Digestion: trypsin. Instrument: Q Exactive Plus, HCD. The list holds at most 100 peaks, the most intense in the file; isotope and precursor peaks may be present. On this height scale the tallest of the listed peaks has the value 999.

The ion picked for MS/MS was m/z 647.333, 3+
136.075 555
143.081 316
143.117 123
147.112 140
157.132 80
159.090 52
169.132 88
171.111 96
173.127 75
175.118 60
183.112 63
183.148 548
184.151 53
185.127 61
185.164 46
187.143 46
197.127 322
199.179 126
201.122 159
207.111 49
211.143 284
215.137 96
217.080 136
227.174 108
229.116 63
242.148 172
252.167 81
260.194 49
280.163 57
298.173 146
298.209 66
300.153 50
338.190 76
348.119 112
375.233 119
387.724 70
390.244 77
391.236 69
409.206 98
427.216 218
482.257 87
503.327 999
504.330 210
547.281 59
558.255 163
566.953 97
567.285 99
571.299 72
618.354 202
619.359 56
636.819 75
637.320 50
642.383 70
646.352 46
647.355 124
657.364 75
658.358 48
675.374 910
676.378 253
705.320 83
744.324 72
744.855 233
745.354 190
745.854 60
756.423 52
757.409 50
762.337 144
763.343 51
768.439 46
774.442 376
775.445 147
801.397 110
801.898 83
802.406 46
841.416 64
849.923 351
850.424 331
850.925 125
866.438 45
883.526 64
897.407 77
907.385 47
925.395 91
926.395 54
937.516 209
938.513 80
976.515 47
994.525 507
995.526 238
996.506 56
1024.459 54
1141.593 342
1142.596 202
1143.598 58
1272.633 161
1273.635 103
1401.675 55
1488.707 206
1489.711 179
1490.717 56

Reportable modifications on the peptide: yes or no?
The answer is no.

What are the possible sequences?
AAVPLSEMFGYVGDLRSK
Match confidence: probable, 90%

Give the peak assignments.
136.08  immonium Y
143.08  b2
143.12  int AV-CO
147.11  y1
169.13  int VP-CO
171.11  int AV
173.13  int LS-CO
183.11  int LS-H2O
183.15  int PL-CO
184.15  int PL-CO isotope
197.13  int VP
201.12  int LS
211.14  int PL
217.08  int SE
229.12  int DL
242.15  b3
252.17  y4++
280.16  int PLS-H2O
298.17  int PLS
338.19  y6++
348.12  int SEM
387.72  y7++
390.24  y3
427.22  int PLSE
503.33  y4
504.33  y4 isotope
558.26  int PLSEM
566.95  y15+++
567.29  y15+++ isotope
571.30  y10++
618.35  y5
619.36  y5 isotope
636.82  y11++
637.32  y11++ isotope
657.36  y6-H2O
675.37  y6
676.38  y6 isotope
705.32  int PLSEMF
744.86  y13++
745.35  y13++ isotope
745.85  y13++ 2nd isotope
757.41  y7-NH3
774.44  y7
775.45  y7 isotope
801.40  y14++
801.90  y14++ isotope
802.41  y14++ 2nd isotope
841.42  y15-NH3++
849.92  y15++
850.42  y15++ isotope
850.93  y15++ 2nd isotope
976.52  y9-H2O
994.53  y9
995.53  y9 isotope
1141.59  y10
1142.60  y10 isotope
1143.60  y10 2nd isotope
1272.63  y11
1273.64  y11 isotope
1401.68  y12
1488.71  y13
1489.71  y13 isotope
1490.72  y13 2nd isotope